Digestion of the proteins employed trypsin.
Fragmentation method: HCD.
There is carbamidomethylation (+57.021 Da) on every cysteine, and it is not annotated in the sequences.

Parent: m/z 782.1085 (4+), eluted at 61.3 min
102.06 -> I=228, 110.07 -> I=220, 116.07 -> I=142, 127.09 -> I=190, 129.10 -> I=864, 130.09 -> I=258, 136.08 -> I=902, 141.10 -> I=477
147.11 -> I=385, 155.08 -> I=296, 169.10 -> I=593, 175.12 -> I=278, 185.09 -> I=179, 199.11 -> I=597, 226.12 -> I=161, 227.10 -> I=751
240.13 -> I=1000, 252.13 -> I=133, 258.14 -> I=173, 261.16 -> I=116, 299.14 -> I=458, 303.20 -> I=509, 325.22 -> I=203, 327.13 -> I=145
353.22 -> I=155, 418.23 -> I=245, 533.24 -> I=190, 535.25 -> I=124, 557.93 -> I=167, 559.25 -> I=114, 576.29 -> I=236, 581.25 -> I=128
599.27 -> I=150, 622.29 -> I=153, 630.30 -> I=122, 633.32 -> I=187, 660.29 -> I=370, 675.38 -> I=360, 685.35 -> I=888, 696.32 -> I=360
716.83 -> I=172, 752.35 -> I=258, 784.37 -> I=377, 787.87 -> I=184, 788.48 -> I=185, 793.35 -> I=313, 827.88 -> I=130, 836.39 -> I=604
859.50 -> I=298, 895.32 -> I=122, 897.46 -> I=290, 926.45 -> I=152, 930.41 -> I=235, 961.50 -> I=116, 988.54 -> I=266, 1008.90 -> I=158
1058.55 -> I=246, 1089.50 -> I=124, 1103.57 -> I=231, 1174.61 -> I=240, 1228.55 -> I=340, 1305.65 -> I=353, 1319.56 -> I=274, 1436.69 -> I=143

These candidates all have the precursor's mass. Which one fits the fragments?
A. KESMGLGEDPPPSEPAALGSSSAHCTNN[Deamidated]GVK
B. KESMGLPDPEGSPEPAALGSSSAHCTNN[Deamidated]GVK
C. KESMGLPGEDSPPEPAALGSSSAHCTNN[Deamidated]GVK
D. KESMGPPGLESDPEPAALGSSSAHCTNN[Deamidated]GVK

KESMGPPGLESDPEPAALGSSSAHCTNN[Deamidated]GVK, option D. Looking at matched b and y ions, we get 15 for A, 16 for B, 16 for C and 19 for D.

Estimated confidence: confident, 98%
Matched peaks: 147.11 (y1), 303.20 (y3), 418.23 (y4), 633.32 (y6), 793.35 (y7), 930.41 (y8), 1319.56 (y13), 660.29 (y13^2+), 716.83 (y14^2+), 752.35 (y15^2+), 787.87 (y16^2+), 836.39 (y17^2+), 557.93 (y17^3+), 258.14 (b2), 533.24 (b5), 630.30 (b6), 784.37 (b8), 897.46 (b9), 1228.55 (b12), 129.10 (y1-H2O), 130.09 (y1-NH3), 827.88 (y17-NH3^2+), 240.13 (b2-H2O), 1089.50 (b23-H2O^2+), 252.13 (int GPP), 353.22 (int PAAL), 599.27 (int PGLESD), 102.06 (imm E), 110.07 (imm H)